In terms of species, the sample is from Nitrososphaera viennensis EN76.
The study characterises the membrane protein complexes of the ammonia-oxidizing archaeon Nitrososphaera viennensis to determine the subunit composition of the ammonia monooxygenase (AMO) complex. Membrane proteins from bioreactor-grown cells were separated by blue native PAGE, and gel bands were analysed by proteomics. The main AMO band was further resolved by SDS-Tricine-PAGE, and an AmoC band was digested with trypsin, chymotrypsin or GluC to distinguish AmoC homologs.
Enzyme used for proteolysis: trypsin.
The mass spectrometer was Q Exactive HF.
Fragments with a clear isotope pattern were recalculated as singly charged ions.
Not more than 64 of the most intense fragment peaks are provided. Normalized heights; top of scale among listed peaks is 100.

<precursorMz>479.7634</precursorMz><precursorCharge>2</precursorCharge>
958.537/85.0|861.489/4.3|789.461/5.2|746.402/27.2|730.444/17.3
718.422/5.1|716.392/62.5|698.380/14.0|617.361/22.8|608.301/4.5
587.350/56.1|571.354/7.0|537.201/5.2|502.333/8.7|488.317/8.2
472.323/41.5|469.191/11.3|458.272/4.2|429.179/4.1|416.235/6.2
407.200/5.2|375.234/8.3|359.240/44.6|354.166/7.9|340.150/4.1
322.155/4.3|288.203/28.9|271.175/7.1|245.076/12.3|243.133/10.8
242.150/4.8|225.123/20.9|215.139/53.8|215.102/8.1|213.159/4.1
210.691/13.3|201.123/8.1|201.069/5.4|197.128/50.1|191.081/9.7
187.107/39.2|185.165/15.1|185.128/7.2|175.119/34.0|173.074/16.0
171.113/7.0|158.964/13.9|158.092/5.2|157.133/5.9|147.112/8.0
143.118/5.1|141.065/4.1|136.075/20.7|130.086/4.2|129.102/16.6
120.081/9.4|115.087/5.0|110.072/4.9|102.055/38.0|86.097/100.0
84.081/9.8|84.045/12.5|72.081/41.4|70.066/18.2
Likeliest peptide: ELEDLALR
Confidence in the match: 0.99
Modified residues: none; Formula: C41H71N11O15; Calculated monoisotopic mass: 957.5131 Da; Backbone bonds with an ion: 6 of 7; Protein match: Lysine biosynthesis enzyme (lysX2, A0A060HKA9); Position in protein: 222-229; Protein's organism: Nitrososphaera viennensis; Neutral mass: 957.512 Da
Peaks accounted for: 84.045 -> E-H2O immonium, 86.097 -> L/I immonium, 102.055 -> a1+, 157.133 -> int(LA-CO), 158.092 -> y1-NH3+, 175.119 -> y1+, 185.128 -> int(LA), 215.139 -> a2+, 225.123 -> b2-H2O+, 243.133 -> b2+, 245.076 -> int(ED), 271.175 -> y2-NH3+, 288.203 -> y2+, 354.166 -> b3-H2O+, 359.240 -> y3+, 469.191 -> b4-H2O+, 472.323 -> y4+, 587.350 -> y5+, 698.380 -> y6-H2O+, 716.392 -> y6+